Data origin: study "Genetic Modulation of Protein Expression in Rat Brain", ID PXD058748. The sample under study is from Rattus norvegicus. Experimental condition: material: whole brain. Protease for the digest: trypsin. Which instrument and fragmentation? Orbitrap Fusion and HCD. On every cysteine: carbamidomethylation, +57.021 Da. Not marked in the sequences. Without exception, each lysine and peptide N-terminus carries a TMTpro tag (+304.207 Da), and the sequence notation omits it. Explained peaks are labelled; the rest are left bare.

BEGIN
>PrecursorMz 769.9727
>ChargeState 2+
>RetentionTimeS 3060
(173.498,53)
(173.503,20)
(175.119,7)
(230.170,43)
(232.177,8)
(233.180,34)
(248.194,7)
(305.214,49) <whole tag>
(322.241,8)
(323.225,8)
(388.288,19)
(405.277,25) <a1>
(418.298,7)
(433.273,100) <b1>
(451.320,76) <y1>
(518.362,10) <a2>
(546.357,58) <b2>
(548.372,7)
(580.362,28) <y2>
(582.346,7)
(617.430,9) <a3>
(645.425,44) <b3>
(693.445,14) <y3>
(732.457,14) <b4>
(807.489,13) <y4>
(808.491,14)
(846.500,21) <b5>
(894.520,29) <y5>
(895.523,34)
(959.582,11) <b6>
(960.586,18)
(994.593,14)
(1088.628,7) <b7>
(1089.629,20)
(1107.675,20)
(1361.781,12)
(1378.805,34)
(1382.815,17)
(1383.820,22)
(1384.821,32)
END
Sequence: QIVSNLEK - 0.50 or QLVSNLEK - 0.50
Precursor neutral mass: 1537.931 Da